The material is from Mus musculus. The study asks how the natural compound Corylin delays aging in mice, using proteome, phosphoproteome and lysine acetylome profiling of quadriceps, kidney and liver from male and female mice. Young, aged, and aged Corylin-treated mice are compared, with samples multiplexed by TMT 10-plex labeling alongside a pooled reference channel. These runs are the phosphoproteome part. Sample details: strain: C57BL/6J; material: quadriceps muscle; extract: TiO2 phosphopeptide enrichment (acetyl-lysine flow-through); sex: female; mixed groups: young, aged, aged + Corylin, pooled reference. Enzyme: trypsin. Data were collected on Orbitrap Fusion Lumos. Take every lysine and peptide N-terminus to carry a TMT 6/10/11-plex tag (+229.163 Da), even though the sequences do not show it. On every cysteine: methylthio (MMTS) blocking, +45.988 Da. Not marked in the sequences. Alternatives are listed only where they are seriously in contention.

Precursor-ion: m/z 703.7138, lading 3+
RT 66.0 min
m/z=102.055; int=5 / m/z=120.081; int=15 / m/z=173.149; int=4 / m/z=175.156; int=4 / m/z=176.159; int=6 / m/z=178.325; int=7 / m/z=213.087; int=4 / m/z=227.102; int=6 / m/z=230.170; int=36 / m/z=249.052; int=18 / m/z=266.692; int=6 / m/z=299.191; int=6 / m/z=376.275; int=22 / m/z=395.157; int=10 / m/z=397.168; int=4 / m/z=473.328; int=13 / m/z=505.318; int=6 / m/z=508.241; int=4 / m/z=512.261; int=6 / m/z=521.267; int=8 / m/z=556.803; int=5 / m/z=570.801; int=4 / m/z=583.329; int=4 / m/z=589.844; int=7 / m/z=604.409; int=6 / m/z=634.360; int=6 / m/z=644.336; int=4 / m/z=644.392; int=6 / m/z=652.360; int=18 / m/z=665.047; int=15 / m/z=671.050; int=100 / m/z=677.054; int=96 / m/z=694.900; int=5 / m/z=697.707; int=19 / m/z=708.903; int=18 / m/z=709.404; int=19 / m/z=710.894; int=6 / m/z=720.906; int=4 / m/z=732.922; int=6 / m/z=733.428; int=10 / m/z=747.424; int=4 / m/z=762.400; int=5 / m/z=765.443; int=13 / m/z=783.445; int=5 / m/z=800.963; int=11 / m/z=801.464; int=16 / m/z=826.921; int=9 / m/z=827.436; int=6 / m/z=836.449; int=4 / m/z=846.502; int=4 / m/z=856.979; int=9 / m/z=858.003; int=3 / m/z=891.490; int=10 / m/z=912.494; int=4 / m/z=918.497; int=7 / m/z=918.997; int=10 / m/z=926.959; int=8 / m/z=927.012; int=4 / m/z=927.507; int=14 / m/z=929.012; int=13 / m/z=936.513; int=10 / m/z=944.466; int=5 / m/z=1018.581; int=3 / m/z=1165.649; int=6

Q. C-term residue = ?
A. That is lysine (K).

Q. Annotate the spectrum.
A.
m/z 102.06: imm(E)
m/z 120.08: imm(F)
m/z 230.17: whole tag
m/z 266.69: y2²⁺
m/z 376.28: y1
m/z 397.17: b1
m/z 583.33: y8²⁺
m/z 644.39: y3-NH3
m/z 671.05: parent-H3PO4³⁺
m/z 697.71: parent-H2O³⁺
m/z 732.92: y11²⁺
m/z 747.42: b5-H3PO4
m/z 783.45: y12²⁺
m/z 856.98: y13²⁺
m/z 944.47: b6
m/z 1018.58: y7
m/z 1165.65: y8

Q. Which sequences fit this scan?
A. S[+79.9663]FTSLVFSNGVERK [0.90]

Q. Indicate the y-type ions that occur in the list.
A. y1, y2, y7, y8, y11, y12 and y13.